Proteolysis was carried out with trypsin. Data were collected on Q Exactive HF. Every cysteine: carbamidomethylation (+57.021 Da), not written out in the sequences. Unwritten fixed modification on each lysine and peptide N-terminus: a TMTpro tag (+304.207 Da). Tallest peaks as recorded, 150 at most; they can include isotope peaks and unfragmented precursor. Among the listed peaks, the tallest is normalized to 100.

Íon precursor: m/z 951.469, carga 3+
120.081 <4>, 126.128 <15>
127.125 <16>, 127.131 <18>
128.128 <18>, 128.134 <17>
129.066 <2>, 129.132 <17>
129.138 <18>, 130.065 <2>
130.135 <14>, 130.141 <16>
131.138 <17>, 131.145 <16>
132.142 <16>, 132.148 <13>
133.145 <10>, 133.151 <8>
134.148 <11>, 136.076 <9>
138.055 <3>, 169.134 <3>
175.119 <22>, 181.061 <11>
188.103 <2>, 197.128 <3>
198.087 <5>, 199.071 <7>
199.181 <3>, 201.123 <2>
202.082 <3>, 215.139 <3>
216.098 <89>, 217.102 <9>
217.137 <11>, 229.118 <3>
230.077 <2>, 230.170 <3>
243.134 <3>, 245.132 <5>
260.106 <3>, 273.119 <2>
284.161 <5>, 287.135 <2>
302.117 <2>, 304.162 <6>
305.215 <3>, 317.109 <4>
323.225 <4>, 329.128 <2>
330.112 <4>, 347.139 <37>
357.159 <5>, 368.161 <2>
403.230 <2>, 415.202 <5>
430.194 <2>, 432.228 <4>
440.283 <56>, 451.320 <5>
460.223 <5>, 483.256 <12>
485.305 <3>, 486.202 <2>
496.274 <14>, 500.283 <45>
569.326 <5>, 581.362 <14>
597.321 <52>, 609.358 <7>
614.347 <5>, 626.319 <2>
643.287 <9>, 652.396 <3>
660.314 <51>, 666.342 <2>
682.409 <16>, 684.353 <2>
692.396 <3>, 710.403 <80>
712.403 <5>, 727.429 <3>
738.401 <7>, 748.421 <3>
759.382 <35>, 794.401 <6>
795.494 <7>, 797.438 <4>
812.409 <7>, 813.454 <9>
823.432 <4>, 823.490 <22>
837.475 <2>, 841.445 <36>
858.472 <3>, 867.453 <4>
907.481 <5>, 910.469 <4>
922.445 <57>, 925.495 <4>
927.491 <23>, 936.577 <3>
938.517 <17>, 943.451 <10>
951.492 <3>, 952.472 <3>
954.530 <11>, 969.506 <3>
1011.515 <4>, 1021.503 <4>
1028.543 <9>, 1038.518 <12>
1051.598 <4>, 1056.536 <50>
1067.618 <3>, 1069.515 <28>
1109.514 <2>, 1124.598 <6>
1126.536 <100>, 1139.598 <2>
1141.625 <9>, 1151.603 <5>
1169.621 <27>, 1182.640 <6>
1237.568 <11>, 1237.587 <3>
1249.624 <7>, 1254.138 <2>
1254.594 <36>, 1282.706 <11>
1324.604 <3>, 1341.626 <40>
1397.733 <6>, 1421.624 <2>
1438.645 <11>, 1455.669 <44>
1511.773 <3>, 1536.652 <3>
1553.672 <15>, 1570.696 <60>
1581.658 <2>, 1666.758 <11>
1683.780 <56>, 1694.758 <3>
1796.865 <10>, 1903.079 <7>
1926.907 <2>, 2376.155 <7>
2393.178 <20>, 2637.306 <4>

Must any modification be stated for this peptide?
No.

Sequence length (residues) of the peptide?
The peptide is 21 residues long.

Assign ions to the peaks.
y1 +R 175.12; y2 +E 304.16; y3 +V 403.23; y4 +P 500.28; y5 +C 660.31; y6 +V 759.38; y7 +Y 922.45; y8 +F 1069.52; y9 +G 1126.54; y10 +Q 1254.59; y11 +S 1341.63; y12 +N 1455.67; y13 +D 1570.70; y14 +I 1683.78; y15 +I 1796.87; b5 927.49; b6 +E 1056.54; b7 +I 1169.62; b8 +I 1282.71; b9 +D 1397.73; b10 +N 1511.77; y2-NH3 287.14; y4-NH3 483.26; y5-NH3 643.29; y9-NH3 1109.51; y10-NH3 1237.57; y11-NH3 1324.60; y12-NH3 1438.65; y13-NH3 1553.67; y14-NH3 1666.76; b5-NH3 910.47; b6-H2O 1038.52; b7-H2O 1151.60; a6 1028.54; a7 1141.63; int(PV-CO) 169.13; int(SQ-CO) 188.10; int(PV) 197.13; int(SQ-H2O) 198.09; int(ID-CO) 201.12; int(NS) 202.08; int(EI-CO) 215.14; int(SQ) 216.10; int(MI-CO) 217.14; int(ID) 229.12; int(DN) 230.08; int(EI) 243.13; int(MI) 245.13; int(QM) 260.11; int(SQG) 273.12; int(DNS) 317.11; int(VCP) 357.16; int(GFY) 368.16; int(IDNS) 430.19; int(CPVE) 486.20; immonium F 120.08; immonium Y 136.08; intact tag 305.22; reporter ion 126.13; reporter ion 127.13; reporter ion 127.13; reporter ion 128.13; reporter ion 128.13; reporter ion 129.13; reporter ion 129.14; reporter ion 130.14; reporter ion 130.14; reporter ion 131.14; reporter ion 131.15; reporter ion 132.14; reporter ion 132.15; reporter ion 133.15; reporter ion 133.15; reporter ion 134.15; int(SQ) 13C 217.10

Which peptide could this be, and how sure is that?
SQMIYEIIDNSQGFYVCPVER [99%]

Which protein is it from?
Phosphoserine aminotransferase (Psat1, A0A0G2KAC0), residues 275 to 295 (other genes whose proteins hold it: 2).

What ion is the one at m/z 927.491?
The ion at m/z 927.491 is b5, corresponding to the first 5 residues (SQMIY), charge 1+.

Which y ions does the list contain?
y1, y2, y3, y4, y5, y6, y7, y8, y9, y10, y11, y12, y13, y14 and y15.

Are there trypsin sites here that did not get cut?
Missed cleavages: none.